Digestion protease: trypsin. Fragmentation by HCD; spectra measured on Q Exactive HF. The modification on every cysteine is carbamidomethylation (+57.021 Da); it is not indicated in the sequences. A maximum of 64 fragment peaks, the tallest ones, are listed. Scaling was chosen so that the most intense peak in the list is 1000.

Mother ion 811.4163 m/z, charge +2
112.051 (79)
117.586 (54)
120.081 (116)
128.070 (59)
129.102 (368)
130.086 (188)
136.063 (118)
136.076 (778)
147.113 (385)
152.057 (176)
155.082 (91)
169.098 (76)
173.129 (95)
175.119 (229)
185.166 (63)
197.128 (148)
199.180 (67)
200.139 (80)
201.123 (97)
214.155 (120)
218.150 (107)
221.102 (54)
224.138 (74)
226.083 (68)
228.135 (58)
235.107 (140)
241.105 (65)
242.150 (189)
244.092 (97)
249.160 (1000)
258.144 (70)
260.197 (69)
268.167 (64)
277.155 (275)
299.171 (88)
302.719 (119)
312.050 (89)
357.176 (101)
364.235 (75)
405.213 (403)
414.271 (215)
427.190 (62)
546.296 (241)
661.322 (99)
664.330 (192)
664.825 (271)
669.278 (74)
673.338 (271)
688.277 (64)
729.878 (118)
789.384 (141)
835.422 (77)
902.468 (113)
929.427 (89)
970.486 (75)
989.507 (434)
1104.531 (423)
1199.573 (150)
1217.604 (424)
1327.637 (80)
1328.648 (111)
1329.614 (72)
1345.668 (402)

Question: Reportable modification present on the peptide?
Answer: No.

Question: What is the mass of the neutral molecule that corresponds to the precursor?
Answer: The calculation (m/z − 1.00728) × 2 returns 1620.818 Da.

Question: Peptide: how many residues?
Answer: 13 residues long.

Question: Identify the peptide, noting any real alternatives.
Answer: YIQLDSLQDRNEK
Confidence: almost certain
Other candidates: n/a

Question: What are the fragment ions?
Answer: 147.113: y1, 546.296: y4, 661.322: y5, 789.384: y6, 902.468: y7, 989.507: y8, 1104.531: y9, 1217.604: y10, 1345.668: y11, 673.338: y11 2+, 729.878: y12 2+, 277.155: b2, 405.213: b3, 129.102: y1-H2O, 130.086: y1-NH3, 258.144: y2-H2O, 664.330: y11-H2O 2+, 1328.648: b11-H2O, 664.825: b11-H2O 2+, 249.160: a2, 173.129: internal SL-CO, 201.123: internal SL, 214.155: internal IQ-CO, 242.150: internal IQ, 244.092: internal QD, 357.176: internal QLD, 136.076: imm. Y

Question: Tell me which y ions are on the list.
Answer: y1, y4, y5, y6, y7, y8, y9, y10, y11 and y12.

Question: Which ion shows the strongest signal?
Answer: m/z 249.160 is identified as a2, representing the first 2 residues (YI), charge 1+, minus CO.

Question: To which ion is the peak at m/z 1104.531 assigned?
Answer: m/z 1104.531, ion y9, the last 9 residues (DSLQDRNEK), charge 1+.

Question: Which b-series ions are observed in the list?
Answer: b2 and b3.